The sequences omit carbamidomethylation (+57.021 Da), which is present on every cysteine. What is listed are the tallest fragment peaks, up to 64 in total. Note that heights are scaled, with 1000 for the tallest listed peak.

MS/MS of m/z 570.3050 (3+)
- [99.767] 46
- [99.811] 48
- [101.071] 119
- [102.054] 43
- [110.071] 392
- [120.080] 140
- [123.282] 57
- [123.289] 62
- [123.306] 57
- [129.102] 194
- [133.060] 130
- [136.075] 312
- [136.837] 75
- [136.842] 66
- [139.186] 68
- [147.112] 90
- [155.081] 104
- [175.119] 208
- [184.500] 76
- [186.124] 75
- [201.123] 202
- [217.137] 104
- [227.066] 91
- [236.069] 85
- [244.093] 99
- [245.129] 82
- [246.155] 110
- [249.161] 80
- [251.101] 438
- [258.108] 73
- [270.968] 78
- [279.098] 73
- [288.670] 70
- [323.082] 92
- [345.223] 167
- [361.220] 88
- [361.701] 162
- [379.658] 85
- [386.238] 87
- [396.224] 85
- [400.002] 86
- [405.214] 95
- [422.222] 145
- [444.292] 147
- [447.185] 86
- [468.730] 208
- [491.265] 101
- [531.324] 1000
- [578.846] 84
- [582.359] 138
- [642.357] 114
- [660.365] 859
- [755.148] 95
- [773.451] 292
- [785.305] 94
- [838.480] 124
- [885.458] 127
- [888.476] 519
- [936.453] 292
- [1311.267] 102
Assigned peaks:
102.05	E immonium
129.10	b2^2
175.12	y1
246.16	y2
345.22	y3
444.29	y4
468.73	b8^2
531.32	y5
642.36	y6-H2O
660.37	y6
773.45	y7
838.48	b8-H3PO4
888.48	y8
936.45	b8
Leading candidate: KKT[Phospho]VNVADIESVVAR
Estimated confidence: 0.99
Formula: C70H126N21O26P
Theoretical neutral mass: 1707.8921 Da
Error: +0.7 ppm
Share of listed intensity explained: 45%
Measured neutral mass: 1707.893 Da

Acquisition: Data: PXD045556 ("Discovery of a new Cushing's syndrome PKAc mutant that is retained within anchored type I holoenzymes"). Species listed for the study: Escherichia coli and Homo sapiens. This study characterises a Cushing's syndrome driver mutation in the PKA catalytic subunit (PKAc W196G). These runs measure autophosphorylation of wild-type and W196G PKAc proteins purified from E. coli, comparing tryptic digests of the two forms by quantitative mass spectrometry. Conditions of this sample: material: purified recombinant PKA catalytic subunit; genotype: PKAc W196G; method: nano-LC C18, Orbitrap Fusion, HCD DDA.